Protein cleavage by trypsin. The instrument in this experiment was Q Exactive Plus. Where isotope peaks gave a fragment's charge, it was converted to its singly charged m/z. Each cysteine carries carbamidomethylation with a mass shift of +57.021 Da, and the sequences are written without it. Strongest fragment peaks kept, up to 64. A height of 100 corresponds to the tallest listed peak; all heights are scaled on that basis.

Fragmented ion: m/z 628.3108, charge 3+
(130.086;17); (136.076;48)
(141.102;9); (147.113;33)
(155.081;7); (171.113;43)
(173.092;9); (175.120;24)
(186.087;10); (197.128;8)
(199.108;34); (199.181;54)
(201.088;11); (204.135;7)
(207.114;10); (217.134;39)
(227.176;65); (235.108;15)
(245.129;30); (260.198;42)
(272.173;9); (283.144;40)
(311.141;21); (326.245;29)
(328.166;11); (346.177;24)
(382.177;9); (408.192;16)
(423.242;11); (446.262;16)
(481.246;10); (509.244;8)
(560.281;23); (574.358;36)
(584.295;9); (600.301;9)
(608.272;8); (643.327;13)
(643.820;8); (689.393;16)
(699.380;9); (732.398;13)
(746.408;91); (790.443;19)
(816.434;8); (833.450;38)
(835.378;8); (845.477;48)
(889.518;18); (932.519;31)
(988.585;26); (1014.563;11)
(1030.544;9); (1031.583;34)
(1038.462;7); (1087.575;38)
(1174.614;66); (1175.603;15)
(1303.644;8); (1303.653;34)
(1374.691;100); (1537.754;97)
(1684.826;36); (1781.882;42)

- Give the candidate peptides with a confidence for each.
  1. TPFYAESGGQVGDKGELK | confident, 99%

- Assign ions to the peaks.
  130.09 -> y1-17 | 136.08 -> immonium Y | 147.11 -> y1 | 171.11 -> a2 | 173.09 -> internal-AE-28 | 186.09 -> internal-GQ | 199.11 -> b2 | 201.09 -> internal-AE | 207.11 -> internal-YA-28 | 217.13 -> internal-PF-28 | 235.11 -> internal-YA | 245.13 -> internal-PF | 260.20 -> y2 | 283.14 -> internal-FY-28 | 311.14 -> internal-FY | 328.17 -> b3-18 | 346.18 -> b3 | 382.18 -> internal-FYA | 408.19 -> internal-PFY | 423.24 -> y8(2+) | 446.26 -> y4 | 481.25 -> a4 | 509.24 -> b4 | 574.36 -> y5 | 608.27 -> internal-PFYAE | 643.33 -> y13-18(2+) | 643.82 -> y13-17(2+) | 746.41 -> y7 | 845.48 -> y8 | 1038.46 -> b10 | 1087.58 -> y11 | 1174.61 -> y12 | 1175.60 -> y12 13C | 1303.65 -> y13 | 1374.69 -> y14 | 1537.75 -> y15 | 1684.83 -> y16 | 1781.88 -> y17